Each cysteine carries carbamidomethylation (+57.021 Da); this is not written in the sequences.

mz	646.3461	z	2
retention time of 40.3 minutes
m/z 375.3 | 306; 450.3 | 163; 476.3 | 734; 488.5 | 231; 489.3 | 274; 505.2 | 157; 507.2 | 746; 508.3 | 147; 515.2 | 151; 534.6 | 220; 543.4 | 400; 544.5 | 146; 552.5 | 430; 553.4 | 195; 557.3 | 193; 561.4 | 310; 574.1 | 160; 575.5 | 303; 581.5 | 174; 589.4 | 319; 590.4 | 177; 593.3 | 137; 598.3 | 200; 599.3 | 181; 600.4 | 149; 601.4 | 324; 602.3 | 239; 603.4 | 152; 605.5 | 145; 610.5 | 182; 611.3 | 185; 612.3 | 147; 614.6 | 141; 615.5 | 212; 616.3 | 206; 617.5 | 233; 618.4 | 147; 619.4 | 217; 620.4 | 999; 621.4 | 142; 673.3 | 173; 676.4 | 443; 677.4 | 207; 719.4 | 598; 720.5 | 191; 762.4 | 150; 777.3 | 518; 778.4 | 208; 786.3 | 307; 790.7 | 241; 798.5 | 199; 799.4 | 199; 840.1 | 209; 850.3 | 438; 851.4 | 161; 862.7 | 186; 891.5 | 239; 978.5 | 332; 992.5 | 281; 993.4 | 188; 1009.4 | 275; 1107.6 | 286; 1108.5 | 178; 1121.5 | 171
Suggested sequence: AVETNTSLTSLR
Conf.: 99%
Not ruled out: -
PTMs: none | Error: -0.2 ppm | Cleavages seen: 8 of 11 | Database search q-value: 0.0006 | Residues whose order the peaks leave open: A1-V2, S10-R12
Assignments: 375.3 = y3; 476.3 = y4; 515.2 = b5; 561.4 = y10 2+; 589.4 = y5; 598.3 = b6-H2O; 676.4 = y6; 677.4 = y6 13C; 777.3 = y7; 778.4 = y7 13C; 798.5 = b8-H2O; 799.4 = b8-NH3; 891.5 = y8; 992.5 = y9; 993.4 = y9 13C; 1121.5 = y10

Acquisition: The sample was prepared from Trypanosoma cruzi Dm28c. Experimental condition: strain: Dm28c; genotype: wild type. The digesting enzyme was trypsin. Analysis was carried out on LTQ Orbitrap XL ETD. Fragment masses are of low resolution, good to about 0.5 m/z.